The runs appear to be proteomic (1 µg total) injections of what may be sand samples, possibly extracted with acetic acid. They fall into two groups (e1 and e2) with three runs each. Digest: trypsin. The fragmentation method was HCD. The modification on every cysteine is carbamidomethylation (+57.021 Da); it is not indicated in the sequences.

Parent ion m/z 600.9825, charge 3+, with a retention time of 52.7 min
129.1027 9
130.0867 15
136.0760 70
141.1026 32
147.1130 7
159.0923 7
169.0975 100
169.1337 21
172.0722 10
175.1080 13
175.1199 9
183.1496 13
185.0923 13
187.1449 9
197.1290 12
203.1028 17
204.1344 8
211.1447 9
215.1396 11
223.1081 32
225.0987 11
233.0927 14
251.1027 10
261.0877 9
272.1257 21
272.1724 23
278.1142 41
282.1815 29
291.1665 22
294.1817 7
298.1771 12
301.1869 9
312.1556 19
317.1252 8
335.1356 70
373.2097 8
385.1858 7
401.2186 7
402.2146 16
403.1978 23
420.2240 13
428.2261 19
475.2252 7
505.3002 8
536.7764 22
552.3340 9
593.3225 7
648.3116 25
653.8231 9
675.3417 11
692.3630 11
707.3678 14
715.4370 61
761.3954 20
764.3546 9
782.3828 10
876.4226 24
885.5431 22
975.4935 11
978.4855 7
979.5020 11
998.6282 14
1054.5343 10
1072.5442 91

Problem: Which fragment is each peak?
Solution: 147.1130 is y1, 204.1344 is y2, 291.1665 is y3, 428.2261 is y4, 648.3116 is y6, 761.3954 is y7, 876.4226 is y8, 975.4935 is y9, 1072.5442 is y10, 536.7764 is y10(2+), 593.3225 is y11(2+), 278.1142 is b2, 335.1356 is b3, 129.1027 is y1-H2O, 130.0867 is y1-NH3, 1054.5343 is y10-H2O, 261.0877 is b2-NH3, 317.1252 is b3-H2O, 282.1815 is internal IPA, 312.1556 is internal PVD, 136.0760 is imm Y

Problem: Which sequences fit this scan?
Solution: YNGIPAIPVDIGYHSGK (prob. 0.99)

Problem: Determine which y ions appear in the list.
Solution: y1, y2, y3, y4, y6, y7, y8, y9, y10 and y11.

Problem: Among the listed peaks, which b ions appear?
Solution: b2 and b3.

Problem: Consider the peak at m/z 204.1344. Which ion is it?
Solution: Ion y2 is the peak at m/z 204.1344: the last 2 residues (GK), charge 1+.

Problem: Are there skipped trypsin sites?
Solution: No missed cleavages.